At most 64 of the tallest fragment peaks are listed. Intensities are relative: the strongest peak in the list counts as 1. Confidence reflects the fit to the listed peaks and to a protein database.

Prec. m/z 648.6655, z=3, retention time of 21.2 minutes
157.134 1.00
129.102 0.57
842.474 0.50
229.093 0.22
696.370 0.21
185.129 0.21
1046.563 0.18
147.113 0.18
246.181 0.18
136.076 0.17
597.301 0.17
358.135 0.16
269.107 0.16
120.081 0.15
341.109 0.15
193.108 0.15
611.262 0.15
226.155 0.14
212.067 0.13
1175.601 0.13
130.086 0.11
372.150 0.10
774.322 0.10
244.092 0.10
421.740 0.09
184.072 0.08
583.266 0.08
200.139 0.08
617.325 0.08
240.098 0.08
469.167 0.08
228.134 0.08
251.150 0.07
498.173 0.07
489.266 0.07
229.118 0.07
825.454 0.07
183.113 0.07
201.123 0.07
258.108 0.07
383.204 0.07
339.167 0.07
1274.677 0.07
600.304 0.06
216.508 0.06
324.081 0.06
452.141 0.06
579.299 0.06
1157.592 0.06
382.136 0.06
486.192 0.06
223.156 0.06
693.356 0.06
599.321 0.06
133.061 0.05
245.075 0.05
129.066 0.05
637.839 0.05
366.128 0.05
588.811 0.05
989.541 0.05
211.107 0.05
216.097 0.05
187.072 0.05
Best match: AINNEQVEGFPKQNEVK 99%
PTMs: none
Chemical formula: C84H134N24O29
Calculated monoisotopic mass: 1942.9749 Da
Error: -0.1 ppm
Explained intensity: 72%
Bonds covered: 10 of 16
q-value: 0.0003
Observed mass: 1942.975 Da
Order not fixed by the main ion series: A1-I2, N3-Q6, P11-K12, N14-E15
Labelled peaks: 157.13 = a2, 129.10 = y1-H2O, 842.47 = y7, 229.09 = internal-NN, 696.37 = internal-PKQNEV, 185.13 = b2, 1046.56 = y9, 147.11 = y1, 246.18 = y2, 597.30 = internal-PKQNE, 358.14 = internal-NNE, 120.08 = immonium F, 226.16 = internal-PK, 1175.60 = y10, 130.09 = y1-NH3, 372.15 = internal-NEQ, 244.09 = internal-NE, 421.74 = y7 2+, 200.14 = internal-IN-CO, 617.33 = y5, 240.10 = internal-EQ-H2O, 228.13 = internal-IN, 489.27 = y4, 229.12 = internal-VE, 825.45 = y7-NH3, 201.12 = internal-VE-CO, 258.11 = internal-EQ, 1274.68 = y11, 600.30 = y5-NH3, 579.30 = y10-H2O 2+, 1157.59 = y10-H2O, 486.19 = internal-NNEQ, 693.36 = y12-NH3 2+, 637.84 = y11 2+, 989.54 = y8, 211.11 = internal-VE-H2O, 216.10 = internal-NE-CO, 187.07 = internal-EG

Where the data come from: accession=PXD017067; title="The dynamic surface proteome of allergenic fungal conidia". Experimental condition: organism: Alternaria alternata; material: resting conidia. The proteins were cleaved with trypsin. Analysis was carried out on Q Exactive.